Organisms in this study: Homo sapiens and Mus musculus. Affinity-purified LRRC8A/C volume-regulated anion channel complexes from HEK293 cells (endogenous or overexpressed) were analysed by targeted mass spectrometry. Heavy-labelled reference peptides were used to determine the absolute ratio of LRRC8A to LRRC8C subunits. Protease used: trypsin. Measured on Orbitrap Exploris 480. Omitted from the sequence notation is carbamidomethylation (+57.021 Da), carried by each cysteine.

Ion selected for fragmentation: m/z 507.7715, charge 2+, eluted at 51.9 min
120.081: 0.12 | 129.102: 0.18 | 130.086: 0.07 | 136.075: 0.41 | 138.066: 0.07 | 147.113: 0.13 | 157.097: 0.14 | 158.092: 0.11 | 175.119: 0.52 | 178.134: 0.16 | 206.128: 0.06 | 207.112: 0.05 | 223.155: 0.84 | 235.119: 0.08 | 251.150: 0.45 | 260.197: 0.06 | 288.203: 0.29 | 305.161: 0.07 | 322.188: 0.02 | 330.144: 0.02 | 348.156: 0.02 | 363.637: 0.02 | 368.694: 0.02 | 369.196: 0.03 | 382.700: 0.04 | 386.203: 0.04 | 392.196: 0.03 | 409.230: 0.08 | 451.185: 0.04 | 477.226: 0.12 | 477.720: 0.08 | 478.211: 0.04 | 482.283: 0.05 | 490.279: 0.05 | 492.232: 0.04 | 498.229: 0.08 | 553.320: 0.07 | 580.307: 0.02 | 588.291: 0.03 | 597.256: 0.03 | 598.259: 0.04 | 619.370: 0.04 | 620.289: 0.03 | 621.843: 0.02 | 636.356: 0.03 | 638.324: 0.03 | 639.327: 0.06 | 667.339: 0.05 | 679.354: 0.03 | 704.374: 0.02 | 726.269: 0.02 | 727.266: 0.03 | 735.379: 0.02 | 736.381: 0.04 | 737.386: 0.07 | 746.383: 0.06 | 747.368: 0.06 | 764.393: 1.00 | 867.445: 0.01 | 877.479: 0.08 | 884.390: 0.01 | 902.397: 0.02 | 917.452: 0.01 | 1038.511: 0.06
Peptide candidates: {"HLPSYELR": 0.99}
Modified residues: none | Monoisotopic mass: 1013.5294 Da | Error: -1.0 ppm | Explained intensity: 60% | Bonds covered: 6 of 7 | Specificity: one end was not made by the enzyme
Interpreted peaks:
120.081: 0.12 (none) | 129.102: 0.18 (none) | 130.086: 0.07 (none) | 136.075: 0.41 (Imm-Y) | 138.066: 0.07 (none) | 147.113: 0.13 (none) | 157.097: 0.14 (none) | 158.092: 0.11 (y1-NH3) | 175.119: 0.52 (y1) | 178.134: 0.16 (none) | 206.128: 0.06 (none) | 207.112: 0.05 (none) | 223.155: 0.84 (a2) | 235.119: 0.08 (none) | 251.150: 0.45 (b2) | 260.197: 0.06 (none) | 288.203: 0.29 (y2) | 305.161: 0.07 (none) | 322.188: 0.02 (none) | 330.144: 0.02 (int(PSY-H2O)) | 348.156: 0.02 (int(PSY)) | 363.637: 0.02 (none) | 368.694: 0.02 (none) | 369.196: 0.03 (none) | 382.700: 0.04 (y6++) | 386.203: 0.04 (none) | 392.196: 0.03 (none) | 409.230: 0.08 (none) | 451.185: 0.04 (none) | 477.226: 0.12 (none) | 477.720: 0.08 (none) | 478.211: 0.04 (none) | 482.283: 0.05 (none) | 490.279: 0.05 (none) | 492.232: 0.04 (none) | 498.229: 0.08 (none) | 553.320: 0.07 (none) | 580.307: 0.02 (y4) | 588.291: 0.03 (none) | 597.256: 0.03 (none) | 598.259: 0.04 (none) | 619.370: 0.04 (none) | 620.289: 0.03 (none) | 621.843: 0.02 (none) | 636.356: 0.03 (none) | 638.324: 0.03 (none) | 639.327: 0.06 (none) | 667.339: 0.05 (y5) | 679.354: 0.03 (none) | 704.374: 0.02 (none) | 726.269: 0.02 (none) | 727.266: 0.03 (none) | 735.379: 0.02 (none) | 736.381: 0.04 (none) | 737.386: 0.07 (none) | 746.383: 0.06 (y6-H2O) | 747.368: 0.06 (y6-NH3) | 764.393: 1.00 (y6) | 867.445: 0.01 (none) | 877.479: 0.08 (y7) | 884.390: 0.01 (none) | 902.397: 0.02 (none) | 917.452: 0.01 (none) | 1038.511: 0.06 (none)